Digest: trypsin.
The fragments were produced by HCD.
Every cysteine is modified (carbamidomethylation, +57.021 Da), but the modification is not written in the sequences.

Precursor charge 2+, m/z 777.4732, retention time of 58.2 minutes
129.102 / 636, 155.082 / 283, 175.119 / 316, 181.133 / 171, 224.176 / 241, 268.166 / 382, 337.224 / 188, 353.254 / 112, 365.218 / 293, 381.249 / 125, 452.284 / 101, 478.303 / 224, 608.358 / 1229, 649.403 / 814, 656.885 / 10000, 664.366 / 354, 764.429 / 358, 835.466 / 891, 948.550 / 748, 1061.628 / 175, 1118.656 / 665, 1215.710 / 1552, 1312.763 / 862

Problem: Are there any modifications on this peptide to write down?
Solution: Yes. To report: deamidation on N9.

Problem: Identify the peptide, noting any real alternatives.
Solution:
- KLPPGLLAN(deam)FTLLR, probability 99%

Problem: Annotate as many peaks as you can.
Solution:
int(PG) 155.082
y1 175.119
b2-H2O 224.176
int(PGL) 268.166
int(LPPG) 365.218
int(PGLL) 381.249
int(PGLLA) 452.284
int(PPGLL) 478.303
y11++ 608.358
y5 649.403
y12++ 656.885
y6 764.429
y7 835.466
y8 948.550
y9 1061.628
y10 1118.656
y11 1215.710
y12 1312.763

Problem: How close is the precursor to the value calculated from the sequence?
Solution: Expected m/z 777.4743; deviation -1.4 ppm.

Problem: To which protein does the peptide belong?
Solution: Leucine-rich alpha-2-glycoprotein (LRG1, P02750), residues 178 to 191.

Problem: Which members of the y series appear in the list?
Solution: y1, y5, y6, y7, y8, y9, y10, y11 and y12.

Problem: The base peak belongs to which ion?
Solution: m/z 656.885 is due to y12++, that is, the last 12 residues (PPGLLANFTLLR), charge 2+.